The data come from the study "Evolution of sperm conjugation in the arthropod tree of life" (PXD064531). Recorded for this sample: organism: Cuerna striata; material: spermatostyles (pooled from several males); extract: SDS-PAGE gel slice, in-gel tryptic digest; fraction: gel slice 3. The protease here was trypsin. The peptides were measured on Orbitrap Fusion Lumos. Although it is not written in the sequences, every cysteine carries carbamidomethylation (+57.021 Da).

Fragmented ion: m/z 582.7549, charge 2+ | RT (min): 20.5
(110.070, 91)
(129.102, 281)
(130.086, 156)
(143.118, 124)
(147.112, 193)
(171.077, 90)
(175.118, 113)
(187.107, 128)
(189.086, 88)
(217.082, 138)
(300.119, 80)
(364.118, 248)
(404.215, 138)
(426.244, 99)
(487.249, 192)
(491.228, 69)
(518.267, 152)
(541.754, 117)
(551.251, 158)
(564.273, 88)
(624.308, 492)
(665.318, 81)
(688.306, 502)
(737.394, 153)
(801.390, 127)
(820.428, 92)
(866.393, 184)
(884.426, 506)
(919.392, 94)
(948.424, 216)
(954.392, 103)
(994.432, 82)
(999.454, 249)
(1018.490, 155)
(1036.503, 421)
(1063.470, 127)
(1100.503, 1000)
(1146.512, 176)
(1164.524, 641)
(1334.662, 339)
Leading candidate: TDM[Oxidation]IHM[Oxidation]AGEK, 99%
Monoisotopic mass: 1163.4951 Da
Mass error: +0.1 ppm
Intensity explained: 50%
Bonds covered: 7 of 9
Protein: 15-hydroxyprostaglandin dehydrogenase (g.22184, A0A1B6EI92)
Order taken from the database: A7-E9
Assignments:
147.112,y1+
404.215,y4+
551.251,y5+
688.306,y6+
801.390,y7+
948.424,y8+
1063.470,y9+
217.082,b2+
364.118,b3+
129.102,y1-H2O+
130.086,y1-NH3+
487.249,y5-CH4SO+
624.308,y6-CH4SO+
737.394,y7-CH4SO+
884.426,y8-CH4SO+
999.454,y9-CH4SO+
300.119,b3-CH4SO+
954.392,b9-CH4SO+
189.086,a2+
110.070,H immonium